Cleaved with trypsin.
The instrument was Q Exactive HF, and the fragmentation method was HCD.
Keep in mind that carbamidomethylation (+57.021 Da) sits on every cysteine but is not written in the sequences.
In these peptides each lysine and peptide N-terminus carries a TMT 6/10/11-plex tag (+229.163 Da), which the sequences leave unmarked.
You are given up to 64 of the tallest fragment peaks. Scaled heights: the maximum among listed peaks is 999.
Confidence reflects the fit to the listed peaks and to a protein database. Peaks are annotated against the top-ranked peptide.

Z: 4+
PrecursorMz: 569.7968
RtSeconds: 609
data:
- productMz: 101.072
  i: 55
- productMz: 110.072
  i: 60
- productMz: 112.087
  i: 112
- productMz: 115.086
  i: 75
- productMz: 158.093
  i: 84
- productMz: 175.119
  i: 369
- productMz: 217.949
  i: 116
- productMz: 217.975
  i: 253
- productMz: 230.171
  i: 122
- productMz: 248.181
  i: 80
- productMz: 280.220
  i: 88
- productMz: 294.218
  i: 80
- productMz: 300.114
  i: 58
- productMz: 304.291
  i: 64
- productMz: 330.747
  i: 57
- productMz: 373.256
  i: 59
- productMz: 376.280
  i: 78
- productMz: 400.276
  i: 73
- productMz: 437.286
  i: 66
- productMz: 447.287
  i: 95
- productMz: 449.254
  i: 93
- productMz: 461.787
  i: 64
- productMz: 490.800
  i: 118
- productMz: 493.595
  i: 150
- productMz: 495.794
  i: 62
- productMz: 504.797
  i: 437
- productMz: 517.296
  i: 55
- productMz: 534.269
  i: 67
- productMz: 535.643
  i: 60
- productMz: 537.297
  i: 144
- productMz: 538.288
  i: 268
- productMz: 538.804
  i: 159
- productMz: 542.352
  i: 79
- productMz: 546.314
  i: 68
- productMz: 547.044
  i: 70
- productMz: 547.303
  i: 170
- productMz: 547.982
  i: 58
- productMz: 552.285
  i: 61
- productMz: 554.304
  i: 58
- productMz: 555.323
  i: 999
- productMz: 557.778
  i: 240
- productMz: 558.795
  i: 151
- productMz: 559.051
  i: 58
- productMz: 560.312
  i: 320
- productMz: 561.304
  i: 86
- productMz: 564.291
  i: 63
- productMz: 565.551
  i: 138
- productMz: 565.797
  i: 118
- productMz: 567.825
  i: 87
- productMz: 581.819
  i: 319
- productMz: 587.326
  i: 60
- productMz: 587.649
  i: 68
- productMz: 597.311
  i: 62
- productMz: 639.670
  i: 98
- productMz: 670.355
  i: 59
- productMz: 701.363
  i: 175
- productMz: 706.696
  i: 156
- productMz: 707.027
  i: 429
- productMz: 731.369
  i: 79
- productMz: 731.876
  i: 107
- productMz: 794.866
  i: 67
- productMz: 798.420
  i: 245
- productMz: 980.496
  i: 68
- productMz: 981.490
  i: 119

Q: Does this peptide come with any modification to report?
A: No modifications to list.

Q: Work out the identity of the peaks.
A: y(1) +R at 175.119, y(5) at 587.326, y(6) +N at 701.363, y(7) +P at 798.420, y(9)^2 +CR at 557.778, y(13)^2 at 794.866, b(1)^2 +K at 294.218, b(3)^2 +TG at 373.256, b(4)^2 +Q at 437.286, b(5)^2 +C at 517.296, b(6)^2 +E at 581.819, b(8)^3 +CR at 493.595, b(12)^3 at 639.670, y(1)-NH3 at 158.093, b(8)-NH3^2 at 731.369, prec-NH3^4 at 565.551, immonium Q at 101.072, immonium R-NH3 at 112.087, whole tag at 230.171, prec-NH3^4 M+1 at 565.797, b(8)-NH3^2 M+1 at 731.876

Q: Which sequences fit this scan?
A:
- KTGQCECRPNVQGQR [0.90]

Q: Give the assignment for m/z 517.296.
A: The ion b(5)^2 gives the peak at m/z 517.296; it corresponds to the first 5 residues (KTGQC), charge 2+.